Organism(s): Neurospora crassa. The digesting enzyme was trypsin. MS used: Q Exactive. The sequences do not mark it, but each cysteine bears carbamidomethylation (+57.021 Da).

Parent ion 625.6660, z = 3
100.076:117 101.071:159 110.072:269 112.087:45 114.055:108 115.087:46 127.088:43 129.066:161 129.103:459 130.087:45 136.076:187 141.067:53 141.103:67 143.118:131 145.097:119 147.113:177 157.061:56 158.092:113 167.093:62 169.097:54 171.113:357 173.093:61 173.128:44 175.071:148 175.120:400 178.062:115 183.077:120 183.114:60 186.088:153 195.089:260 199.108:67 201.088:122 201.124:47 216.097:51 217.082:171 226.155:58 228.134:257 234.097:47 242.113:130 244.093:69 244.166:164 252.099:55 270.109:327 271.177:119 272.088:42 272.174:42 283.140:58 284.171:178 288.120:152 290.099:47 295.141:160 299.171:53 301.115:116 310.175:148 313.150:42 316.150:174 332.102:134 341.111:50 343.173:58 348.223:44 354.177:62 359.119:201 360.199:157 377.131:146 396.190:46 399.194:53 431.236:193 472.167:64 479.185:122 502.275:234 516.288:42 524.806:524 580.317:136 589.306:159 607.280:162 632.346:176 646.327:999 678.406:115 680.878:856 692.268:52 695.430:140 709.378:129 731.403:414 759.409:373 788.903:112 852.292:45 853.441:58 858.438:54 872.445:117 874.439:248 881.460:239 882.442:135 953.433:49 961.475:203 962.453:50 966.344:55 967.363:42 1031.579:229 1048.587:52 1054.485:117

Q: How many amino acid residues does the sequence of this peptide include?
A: 19 amino acid residues.

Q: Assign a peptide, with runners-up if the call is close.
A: LGGADTPSQPAGQPGLRPR
Probability correct: 99%

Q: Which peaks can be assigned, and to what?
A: 175.120 = y1 | 272.174 = y2 | 271.177 = y4^2 | 695.430 = y6 | 348.223 = y6^2 | 1048.587 = y10 | 524.806 = y10^2 | 632.346 = y12^2 | 680.878 = y13^2 | 731.403 = y14^2 | 788.903 = y15^2 | 881.460 = y18^2 | 171.113 = b2 | 228.134 = b3 | 299.171 = b4 | 158.092 = y1-NH3 | 678.406 = y6-NH3 | 1031.579 = y10-NH3 | 516.288 = y10-NH3^2 | 580.317 = y11-NH3^2 | 872.445 = y18-H2O^2 | 396.190 = b5-H2O | 143.118 = a2 | 186.088 = int. GGA | 244.093 = int. GAD | 270.109 = int. ADT-H2O | 283.140 = int. GQP | 288.120 = int. ADT | 295.141 = int. PSQ-H2O | 301.115 = int. GGAD | 313.150 = int. PSQ | 354.177 = int. QPAG | 101.071 = Imm-Q | 112.087 = Imm-R-NH3

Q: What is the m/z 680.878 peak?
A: The ion y13^2 gives the peak at m/z 680.878; it corresponds to the last 13 residues (PSQPAGQPGLRPR), charge 2+.

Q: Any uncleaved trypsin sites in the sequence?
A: No, none.